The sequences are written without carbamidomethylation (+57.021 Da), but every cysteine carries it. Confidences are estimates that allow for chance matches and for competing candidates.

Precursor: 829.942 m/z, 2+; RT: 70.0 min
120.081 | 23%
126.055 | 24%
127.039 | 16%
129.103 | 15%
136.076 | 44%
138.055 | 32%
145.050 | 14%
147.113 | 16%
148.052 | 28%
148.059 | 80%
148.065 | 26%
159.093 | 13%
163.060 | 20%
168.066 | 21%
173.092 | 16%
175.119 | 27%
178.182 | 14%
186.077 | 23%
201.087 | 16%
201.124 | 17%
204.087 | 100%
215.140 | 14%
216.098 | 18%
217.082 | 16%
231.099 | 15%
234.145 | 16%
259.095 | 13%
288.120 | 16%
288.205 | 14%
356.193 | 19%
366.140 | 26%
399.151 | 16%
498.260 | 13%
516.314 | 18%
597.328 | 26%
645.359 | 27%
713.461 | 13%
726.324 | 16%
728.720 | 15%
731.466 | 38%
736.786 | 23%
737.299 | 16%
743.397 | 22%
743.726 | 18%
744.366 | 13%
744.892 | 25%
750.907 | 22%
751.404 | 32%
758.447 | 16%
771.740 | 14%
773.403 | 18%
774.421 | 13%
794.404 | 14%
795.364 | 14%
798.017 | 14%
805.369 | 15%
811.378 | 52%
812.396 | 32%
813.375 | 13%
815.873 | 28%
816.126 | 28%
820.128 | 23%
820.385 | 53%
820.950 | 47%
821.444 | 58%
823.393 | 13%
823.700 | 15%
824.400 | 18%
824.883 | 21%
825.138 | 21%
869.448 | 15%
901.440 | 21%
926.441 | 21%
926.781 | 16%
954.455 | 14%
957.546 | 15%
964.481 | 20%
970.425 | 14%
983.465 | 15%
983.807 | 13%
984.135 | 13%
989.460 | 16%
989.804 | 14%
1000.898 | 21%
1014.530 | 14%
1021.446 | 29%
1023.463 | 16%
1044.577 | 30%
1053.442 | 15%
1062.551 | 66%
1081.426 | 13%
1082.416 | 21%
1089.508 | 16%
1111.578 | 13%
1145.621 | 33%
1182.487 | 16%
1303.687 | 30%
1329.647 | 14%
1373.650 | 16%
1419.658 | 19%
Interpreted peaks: {"175.119": "y1 +R", "288.205": "y2 +I", "516.314": "y4 +DI", "957.546": "y8", "1044.577": "y9 +S", "1145.621": "y10 +T", "1303.687": "y12 +GT", "744.892": "y14^2 +GQ", "773.403": "y15^2 +G", "356.193": "b4", "813.375": "b9-H2O", "820.950": "p-H2O^2", "821.444": "p-NH3^2"}
Likeliest peptide: IGGQGTTSEAIQDIIR
ID confidence: fairly high, 90%
Other candidates: n/a
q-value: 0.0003
Species: Bos taurus
Precursor neutral mass: 1657.869 Da
Peptide ends: one end was not made by the enzyme

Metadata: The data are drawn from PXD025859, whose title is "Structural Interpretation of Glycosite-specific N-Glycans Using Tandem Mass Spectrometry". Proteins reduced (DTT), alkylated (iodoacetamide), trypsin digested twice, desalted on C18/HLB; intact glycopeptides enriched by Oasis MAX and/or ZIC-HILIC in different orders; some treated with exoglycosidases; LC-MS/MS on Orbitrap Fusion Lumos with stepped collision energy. Proteins were digested with trypsin. The instrument in this experiment was Orbitrap Fusion Lumos; ions were fragmented by HCD.